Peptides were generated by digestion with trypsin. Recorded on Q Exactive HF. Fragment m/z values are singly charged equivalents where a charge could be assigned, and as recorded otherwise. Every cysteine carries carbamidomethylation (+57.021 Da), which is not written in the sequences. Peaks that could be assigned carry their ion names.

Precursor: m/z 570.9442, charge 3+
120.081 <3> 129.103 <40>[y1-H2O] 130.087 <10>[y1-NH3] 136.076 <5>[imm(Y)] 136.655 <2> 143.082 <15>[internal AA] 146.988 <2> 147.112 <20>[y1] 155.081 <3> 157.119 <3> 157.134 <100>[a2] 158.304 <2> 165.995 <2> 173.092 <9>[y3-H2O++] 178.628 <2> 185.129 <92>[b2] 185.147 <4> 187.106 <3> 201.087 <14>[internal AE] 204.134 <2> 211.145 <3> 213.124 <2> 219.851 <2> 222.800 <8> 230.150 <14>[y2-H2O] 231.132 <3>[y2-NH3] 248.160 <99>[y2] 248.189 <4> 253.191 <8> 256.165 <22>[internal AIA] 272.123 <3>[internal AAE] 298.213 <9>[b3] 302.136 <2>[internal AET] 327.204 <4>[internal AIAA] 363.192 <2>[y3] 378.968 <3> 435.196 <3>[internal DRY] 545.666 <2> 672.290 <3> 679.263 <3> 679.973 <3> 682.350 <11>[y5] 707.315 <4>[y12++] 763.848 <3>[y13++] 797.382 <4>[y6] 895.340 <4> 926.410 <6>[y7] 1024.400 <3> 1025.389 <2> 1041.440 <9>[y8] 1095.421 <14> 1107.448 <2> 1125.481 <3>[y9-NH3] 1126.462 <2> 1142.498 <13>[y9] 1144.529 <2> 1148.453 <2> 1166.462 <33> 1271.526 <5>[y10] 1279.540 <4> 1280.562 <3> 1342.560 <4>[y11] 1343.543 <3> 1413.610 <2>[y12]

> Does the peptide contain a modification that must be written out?
No.

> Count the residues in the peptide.
It contains 15 residues.

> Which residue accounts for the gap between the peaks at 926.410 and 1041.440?
Delta = 115.030; match: aspartate (D) (residue mass 115.027).

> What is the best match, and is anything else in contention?
LAIAAETDEDRYDTK
Assignment confidence: secure

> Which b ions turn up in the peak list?
b2 and b3.

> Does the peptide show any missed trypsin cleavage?
1, after R11.

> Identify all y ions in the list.
y1, y2, y3, y5, y6, y7, y8, y9, y10, y11, y12 and y13.